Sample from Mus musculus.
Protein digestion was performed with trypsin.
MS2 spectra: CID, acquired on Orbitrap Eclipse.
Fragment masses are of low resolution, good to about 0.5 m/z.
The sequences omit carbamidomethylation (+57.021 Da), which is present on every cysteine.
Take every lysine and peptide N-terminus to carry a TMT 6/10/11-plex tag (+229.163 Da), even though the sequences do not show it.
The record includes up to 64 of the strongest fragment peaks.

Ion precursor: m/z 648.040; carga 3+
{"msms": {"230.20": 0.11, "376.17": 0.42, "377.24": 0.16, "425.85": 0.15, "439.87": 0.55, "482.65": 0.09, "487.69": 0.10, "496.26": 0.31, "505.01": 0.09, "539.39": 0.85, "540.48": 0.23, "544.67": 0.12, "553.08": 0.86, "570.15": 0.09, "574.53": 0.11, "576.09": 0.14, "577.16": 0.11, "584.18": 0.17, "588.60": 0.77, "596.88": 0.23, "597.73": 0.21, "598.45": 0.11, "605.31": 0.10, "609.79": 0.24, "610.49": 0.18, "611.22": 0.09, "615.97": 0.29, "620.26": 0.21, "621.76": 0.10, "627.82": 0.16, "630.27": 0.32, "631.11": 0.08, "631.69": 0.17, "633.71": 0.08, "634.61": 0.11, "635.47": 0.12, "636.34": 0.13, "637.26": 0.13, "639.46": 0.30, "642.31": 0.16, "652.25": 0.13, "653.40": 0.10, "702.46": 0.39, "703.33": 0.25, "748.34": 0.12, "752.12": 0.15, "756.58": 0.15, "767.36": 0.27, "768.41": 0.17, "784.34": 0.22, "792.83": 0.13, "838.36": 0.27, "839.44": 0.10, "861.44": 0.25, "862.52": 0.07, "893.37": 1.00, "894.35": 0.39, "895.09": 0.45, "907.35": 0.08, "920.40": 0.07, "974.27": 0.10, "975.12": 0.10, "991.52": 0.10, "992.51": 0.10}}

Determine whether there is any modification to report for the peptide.
No, nothing to report.

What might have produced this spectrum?
AERYELIADIYK [99%]

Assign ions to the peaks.
b7^2+ (553.08); y2 (539.39); b8^2+ (588.60); b5^2+ (439.87); y1 (376.17); b10^2+ (702.46); b6^2+ (496.26); y4 (767.36); y5 (838.36); b5-NH3 (861.44); y2 isotope (540.48); y4 isotope (768.41); y1 isotope (377.24); y3 (652.25); y5 isotope (839.44); b6 (991.52); b5-NH3 isotope (862.52)

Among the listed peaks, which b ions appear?
b5, b6, b7, b8 and b10.